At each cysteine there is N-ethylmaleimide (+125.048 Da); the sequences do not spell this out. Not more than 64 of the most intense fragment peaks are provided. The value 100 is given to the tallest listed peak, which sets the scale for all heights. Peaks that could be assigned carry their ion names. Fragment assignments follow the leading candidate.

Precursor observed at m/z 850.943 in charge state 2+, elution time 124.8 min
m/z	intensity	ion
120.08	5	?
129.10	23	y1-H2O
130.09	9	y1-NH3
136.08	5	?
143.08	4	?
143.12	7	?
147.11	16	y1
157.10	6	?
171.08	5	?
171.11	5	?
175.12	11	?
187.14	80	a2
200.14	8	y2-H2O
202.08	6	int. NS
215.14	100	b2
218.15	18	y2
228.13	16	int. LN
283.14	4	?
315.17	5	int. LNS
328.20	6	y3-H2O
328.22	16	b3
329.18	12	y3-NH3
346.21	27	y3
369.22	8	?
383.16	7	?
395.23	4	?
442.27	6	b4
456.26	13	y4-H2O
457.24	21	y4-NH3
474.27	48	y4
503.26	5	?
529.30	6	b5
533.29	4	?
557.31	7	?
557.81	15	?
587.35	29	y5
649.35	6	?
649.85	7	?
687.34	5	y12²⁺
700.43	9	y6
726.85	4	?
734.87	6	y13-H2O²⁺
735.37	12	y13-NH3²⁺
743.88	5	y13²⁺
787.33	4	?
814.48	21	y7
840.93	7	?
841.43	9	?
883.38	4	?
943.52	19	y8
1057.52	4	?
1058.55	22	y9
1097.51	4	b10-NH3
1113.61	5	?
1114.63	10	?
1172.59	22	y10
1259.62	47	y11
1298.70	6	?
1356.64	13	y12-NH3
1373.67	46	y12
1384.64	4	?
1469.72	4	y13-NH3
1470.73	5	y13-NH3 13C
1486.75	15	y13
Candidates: {"TLLNSNDENLIQQAK": "99%"}
Modifications: none
Elemental formula: C71H121N21O27
Intensity explained: 81%
Backbone bonds with an ion: 13 of 14
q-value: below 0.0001
Source protein: LD30416p (l(2)05287, Q95RG7)
Species: Drosophila melanogaster

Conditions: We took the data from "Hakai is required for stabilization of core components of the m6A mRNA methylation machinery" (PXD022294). Organism: Drosophila melanogaster. Sample details: strain: S2R+; material: cells; genotype: control knockdown (lacZ dsRNA). The protease used was trypsin. Peptides were fragmented with HCD and the spectra were recorded on Q Exactive Plus.